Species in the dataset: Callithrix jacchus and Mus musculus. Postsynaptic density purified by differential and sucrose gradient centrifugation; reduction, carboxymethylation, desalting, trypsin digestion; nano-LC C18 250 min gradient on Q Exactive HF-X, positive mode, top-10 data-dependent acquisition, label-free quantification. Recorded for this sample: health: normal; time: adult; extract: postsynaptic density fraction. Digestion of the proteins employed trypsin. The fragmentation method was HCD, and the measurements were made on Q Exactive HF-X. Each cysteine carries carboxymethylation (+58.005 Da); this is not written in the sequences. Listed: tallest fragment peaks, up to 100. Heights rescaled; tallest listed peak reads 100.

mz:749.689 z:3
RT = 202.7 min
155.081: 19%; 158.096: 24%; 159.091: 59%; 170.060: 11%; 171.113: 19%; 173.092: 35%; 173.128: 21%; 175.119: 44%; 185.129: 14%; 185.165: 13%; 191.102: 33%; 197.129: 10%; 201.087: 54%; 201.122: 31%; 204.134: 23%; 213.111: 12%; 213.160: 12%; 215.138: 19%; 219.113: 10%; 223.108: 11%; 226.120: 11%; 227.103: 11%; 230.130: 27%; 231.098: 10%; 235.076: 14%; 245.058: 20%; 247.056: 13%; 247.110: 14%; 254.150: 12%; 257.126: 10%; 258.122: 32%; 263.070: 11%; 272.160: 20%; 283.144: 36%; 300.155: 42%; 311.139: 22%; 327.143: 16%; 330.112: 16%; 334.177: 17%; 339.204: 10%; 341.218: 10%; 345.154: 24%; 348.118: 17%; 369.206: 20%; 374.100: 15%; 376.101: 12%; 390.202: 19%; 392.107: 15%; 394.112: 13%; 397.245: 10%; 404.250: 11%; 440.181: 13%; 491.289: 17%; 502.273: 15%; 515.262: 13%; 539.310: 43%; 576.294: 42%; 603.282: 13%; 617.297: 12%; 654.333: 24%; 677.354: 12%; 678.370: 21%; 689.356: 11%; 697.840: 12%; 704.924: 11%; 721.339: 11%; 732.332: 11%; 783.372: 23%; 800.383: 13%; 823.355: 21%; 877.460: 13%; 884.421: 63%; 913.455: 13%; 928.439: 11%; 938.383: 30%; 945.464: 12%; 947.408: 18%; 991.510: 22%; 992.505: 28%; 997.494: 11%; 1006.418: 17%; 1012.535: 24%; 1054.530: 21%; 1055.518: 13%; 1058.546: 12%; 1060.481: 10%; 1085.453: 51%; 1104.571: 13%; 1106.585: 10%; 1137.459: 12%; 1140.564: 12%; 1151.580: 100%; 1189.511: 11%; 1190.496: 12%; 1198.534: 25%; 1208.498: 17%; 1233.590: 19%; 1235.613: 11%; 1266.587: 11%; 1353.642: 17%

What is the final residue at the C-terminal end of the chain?
Residue: arginine (R).

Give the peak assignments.
1151.580  y11
884.421  y8
159.091  Imm-W
175.119  y1
539.310  y5
300.155  int. LAD
576.294  y11^2
258.122  b2
230.130  a2
345.154  b3
654.333  y6
783.372  y7
1054.530  y10
369.206  y3
272.160  int. ASL
1353.642  y13
327.143  b3-H2O
254.150  int. ASL-H2O
997.494  y9
1266.587  y12

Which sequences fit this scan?
1) WASLADSYSDPGLTEDGLGHR [fairly confident]

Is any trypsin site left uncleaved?
None present.

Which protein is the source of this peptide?
Centrosomal protein 170B (CEP170B, F7EKE8, Callithrix jacchus), residues 695 to 715.